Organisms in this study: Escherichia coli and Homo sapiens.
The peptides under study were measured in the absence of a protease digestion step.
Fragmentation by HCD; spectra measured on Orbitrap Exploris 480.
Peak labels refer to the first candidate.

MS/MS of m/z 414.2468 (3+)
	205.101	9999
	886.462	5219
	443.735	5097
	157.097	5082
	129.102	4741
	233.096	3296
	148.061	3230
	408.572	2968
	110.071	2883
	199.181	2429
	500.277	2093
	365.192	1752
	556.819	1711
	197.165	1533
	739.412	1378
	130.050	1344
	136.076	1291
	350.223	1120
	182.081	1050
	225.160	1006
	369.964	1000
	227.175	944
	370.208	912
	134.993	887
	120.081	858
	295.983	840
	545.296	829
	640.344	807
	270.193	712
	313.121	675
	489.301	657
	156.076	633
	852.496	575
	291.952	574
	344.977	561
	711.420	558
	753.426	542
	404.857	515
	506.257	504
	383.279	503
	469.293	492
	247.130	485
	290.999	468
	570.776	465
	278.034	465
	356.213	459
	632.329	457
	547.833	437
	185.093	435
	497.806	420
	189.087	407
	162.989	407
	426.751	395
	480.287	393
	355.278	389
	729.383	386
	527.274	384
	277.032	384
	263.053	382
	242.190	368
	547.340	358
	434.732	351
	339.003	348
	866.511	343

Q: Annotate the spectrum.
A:
mz,ion
130.050,y1-H2O
148.061,y1
225.160,b2-NH3
242.190,b2
247.130,y2
408.572,prec-NH3+++
434.732,y7-H2O++
443.735,y7++
497.806,b8++
500.277,y8++
547.340,b9++
556.819,y9++
640.344,PERKE internal
739.412,PERKEV internal
886.462,y7

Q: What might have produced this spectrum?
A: KLLPERKEVE
Certainty: secure, 99%